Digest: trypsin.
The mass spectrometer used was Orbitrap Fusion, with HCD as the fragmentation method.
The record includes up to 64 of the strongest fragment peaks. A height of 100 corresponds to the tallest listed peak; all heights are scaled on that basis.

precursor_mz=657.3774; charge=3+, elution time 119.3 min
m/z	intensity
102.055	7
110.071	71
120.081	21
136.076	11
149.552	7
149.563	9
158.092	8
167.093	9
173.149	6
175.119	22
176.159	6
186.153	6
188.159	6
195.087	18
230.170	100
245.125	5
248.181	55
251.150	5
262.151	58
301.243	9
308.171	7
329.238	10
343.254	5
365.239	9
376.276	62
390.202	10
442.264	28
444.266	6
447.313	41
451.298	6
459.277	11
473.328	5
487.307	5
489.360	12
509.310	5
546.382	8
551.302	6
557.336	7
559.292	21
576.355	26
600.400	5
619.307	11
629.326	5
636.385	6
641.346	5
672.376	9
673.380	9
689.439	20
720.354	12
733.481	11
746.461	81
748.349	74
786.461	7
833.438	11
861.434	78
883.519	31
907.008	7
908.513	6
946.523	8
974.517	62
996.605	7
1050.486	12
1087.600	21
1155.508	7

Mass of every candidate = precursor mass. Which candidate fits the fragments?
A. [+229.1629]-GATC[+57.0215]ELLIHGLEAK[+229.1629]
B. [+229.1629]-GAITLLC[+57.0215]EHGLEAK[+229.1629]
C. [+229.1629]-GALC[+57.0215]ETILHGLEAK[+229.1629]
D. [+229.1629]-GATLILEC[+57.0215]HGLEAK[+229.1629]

A
Matched b and y ions per candidate: 15 for A, 9 for B, 12 for C and 10 for D.

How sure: 99%
Matched peaks: 102.055 [imm(E)]; 110.071 [imm(H)]; 167.093 [HG-CO internal]; 195.087 [HG internal]; 230.170 [intact tag]; 251.150 [IH internal]; 308.171 [IHG internal]; 376.276 [y1]; 442.264 [y6++]; 447.313 [y2]; 459.277 [b3]; 576.355 [y3]; 619.307 [b4]; 641.346 [b10++]; 689.439 [y4]; 720.354 [a5]; 746.461 [y5]; 748.349 [b5]; 833.438 [a6]; 861.434 [b6]; 883.519 [y6]; 946.523 [a7]; 974.517 [b7]; 996.605 [y7]; 1087.600 [b8]